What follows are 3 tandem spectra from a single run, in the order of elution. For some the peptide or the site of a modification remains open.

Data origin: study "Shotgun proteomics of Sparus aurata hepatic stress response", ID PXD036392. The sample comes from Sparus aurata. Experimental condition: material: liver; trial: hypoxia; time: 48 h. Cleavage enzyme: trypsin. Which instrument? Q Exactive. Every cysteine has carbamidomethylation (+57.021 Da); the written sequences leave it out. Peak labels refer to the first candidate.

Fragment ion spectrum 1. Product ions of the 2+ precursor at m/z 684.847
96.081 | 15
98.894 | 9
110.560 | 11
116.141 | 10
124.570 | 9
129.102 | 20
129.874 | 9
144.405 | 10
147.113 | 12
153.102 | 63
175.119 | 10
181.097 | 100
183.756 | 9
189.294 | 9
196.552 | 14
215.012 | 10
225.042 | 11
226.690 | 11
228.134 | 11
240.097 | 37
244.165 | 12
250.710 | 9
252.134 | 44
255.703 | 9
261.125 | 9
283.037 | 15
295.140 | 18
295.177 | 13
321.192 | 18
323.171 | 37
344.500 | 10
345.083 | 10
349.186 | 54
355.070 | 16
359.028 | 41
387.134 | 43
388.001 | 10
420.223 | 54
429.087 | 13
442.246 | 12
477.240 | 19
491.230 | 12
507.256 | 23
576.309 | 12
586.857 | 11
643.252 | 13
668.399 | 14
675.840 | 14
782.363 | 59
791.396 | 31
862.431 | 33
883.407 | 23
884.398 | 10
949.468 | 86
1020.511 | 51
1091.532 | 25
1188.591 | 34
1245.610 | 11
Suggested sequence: no reliable match
Measured neutral mass: 1367.679 Da

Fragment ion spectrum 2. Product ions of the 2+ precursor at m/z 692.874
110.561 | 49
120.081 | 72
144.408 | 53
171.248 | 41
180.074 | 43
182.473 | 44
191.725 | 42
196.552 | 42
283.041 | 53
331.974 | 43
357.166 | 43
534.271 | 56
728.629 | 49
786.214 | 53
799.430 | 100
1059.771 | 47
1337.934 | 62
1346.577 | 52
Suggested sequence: no peptide assigned
Measured neutral mass: 1383.733 Da

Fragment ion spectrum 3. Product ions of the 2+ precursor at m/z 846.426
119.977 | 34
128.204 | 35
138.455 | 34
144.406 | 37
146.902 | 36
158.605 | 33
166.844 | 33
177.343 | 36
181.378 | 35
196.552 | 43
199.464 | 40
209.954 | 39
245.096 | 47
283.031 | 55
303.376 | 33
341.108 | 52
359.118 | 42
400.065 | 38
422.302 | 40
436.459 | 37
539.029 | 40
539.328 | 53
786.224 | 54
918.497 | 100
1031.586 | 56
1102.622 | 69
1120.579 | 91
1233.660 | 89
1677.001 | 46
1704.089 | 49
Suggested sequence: unidentified
Measured neutral mass: 1690.837 Da